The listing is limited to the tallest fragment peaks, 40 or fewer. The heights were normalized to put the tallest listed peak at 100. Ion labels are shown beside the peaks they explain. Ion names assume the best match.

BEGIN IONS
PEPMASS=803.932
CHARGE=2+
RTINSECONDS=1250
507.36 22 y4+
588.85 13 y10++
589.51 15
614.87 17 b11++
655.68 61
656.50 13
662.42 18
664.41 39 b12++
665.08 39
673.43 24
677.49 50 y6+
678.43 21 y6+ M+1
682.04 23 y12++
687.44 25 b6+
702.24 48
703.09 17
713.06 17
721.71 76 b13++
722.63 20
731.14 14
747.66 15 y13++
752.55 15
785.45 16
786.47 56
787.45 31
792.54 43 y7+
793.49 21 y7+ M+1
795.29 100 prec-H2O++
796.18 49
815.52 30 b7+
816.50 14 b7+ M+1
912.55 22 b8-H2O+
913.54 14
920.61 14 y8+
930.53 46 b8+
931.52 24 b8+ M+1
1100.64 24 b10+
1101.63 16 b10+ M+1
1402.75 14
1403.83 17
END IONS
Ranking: {"IMADKQKN[Deamidated]GIKVNF": "99%"}
Mods: deamidation on N8; Chemical formula: C71H119N19O21S; Calculated mass: 1605.8549 Da; Share of listed intensity explained: 57%; Bonds covered: 10 of 13; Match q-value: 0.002; Protein's organism: Aequorea victoria; Stretches of unproven order: A3-D4, K5-Q6, G9-I10

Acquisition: The sample was sourced from Homo sapiens. Sample details: strain: MCF-10A; material: cells, GFP-CELF1 immunoprecipitate gel band; genotype: overexpression of GFP-tagged wild-type CELF1; extract: chymotrypsin digest. The protein sample was treated with chymotrypsin for digestion. Precursors were fragmented using CID; instrument: Orbitrap Fusion Lumos. Fragment tolerance: 0.5 m/z.